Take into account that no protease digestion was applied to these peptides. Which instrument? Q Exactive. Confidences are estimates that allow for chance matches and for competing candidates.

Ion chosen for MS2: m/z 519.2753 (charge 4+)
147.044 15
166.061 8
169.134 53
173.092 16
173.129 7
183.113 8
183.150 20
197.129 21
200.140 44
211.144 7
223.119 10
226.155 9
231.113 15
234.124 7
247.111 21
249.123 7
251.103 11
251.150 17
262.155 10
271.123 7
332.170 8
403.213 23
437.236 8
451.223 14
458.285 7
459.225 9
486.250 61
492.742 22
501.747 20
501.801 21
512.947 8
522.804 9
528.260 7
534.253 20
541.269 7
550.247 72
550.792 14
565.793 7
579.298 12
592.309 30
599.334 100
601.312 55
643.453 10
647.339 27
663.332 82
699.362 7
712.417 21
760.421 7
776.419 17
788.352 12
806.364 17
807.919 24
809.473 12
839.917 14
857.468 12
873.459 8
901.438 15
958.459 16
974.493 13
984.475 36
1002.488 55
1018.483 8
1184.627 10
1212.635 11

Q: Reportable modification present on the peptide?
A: Yes. The peptide carries the following: oxidation on M15.

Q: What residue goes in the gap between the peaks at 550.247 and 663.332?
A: The residue matching the gap of 113.085 is leucine or isoleucine (L/I), residue mass 113.084.

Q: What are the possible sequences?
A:
#1 AKPVSQMRMATPLLM[Oxidation]RPM - 0.98

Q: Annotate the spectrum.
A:
- 183.11: b2-NH3
- 200.14: b2
- 247.11: y2
- 332.17: y5++
- 403.21: y3
- 437.24: y7++
- 486.25: y4-CH4SO
- 550.25: y4
- 550.79: b10++
- 592.31: b11-H2O++
- 599.33: y5-CH4SO
- 601.31: b11++
- 663.33: y5
- 699.36: internal PVSQMR
- 712.42: y6-CH4SO
- 776.42: y6
- 807.92: y14-CH4SO++
- 809.47: y7-CH4SO
- 839.92: y14++

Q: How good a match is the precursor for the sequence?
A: Calculated m/z 519.2753 implies an error of +0.1 ppm.

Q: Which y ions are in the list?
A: y2, y3, y4, y5, y6, y7 and y14.